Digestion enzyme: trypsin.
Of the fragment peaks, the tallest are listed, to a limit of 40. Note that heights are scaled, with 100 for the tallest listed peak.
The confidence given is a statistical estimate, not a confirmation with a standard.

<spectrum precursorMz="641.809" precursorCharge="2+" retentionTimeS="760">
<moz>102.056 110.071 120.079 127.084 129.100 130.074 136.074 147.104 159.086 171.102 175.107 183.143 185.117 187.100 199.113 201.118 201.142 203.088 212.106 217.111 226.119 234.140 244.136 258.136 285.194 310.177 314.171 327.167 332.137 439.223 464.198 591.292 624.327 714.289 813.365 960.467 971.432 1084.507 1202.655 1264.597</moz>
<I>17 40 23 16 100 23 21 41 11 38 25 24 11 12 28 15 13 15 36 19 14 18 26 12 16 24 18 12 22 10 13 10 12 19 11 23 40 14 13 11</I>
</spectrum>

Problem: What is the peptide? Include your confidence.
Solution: TPIGTVSYN[Deamidated]DSK 95%

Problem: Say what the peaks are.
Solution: 136.074 [Y immonium], 234.140 [y2], 464.198 [y4], 591.292 [y11 2+], 714.289 [y6], 813.365 [y7], 971.432 [y9], 1084.507 [y10]